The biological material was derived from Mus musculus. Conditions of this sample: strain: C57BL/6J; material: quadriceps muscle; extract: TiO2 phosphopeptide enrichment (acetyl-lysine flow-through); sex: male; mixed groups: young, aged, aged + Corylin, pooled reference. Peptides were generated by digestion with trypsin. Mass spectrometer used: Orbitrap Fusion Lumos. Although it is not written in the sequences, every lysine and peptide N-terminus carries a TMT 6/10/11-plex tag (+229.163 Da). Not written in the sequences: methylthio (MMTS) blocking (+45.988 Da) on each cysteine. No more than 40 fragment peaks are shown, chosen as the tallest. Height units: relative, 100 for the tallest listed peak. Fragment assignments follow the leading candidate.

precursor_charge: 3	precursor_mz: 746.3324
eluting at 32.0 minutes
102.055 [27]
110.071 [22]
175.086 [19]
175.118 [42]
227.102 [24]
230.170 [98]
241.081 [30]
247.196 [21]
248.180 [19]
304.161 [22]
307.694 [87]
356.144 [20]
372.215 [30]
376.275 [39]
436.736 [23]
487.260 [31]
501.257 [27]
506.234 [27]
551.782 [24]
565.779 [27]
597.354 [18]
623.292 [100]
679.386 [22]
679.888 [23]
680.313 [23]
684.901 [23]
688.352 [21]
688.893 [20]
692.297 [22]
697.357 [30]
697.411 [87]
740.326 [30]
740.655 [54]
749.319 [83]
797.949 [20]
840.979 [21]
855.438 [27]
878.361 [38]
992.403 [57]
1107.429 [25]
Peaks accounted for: {"y1 +R": 175.118, "y2 +E": 304.161, "y3 +W(ox)": 506.234, "y5 +GE": 692.297, "y6 +G": 749.319, "y7 +E": 878.361, "y8 +N": 992.403, "y9 +D": 1107.429, "b3++ +RLD": 307.694, "b4++ +E": 372.215, "b5++ +E": 436.736, "b6++ +E": 501.257, "b7++ +E": 565.779, "b8++ +D": 623.292, "b9++ +N": 680.313, "b3-NH3": 597.354, "b5-NH3": 855.438, "precursor-H2O+++": 740.326, "precursor-NH3+++": 740.655, "Imm-E": 102.055, "whole tag": 230.170}
Proposed sequence: RLDEEEEDNEGGEW(ox)ER
Confidence in the match: 0.90
Could also be: none
Mods: oxidation on W14 | Theoretical neutral mass: 2235.9719 Da | Precursor error: +1.5 ppm | Intensity explained: 63% | Bond coverage: 12 of 15 | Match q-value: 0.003 | Measured neutral mass: 2235.975 Da | Residues whose order the peaks leave open: R1-D3, G12-E13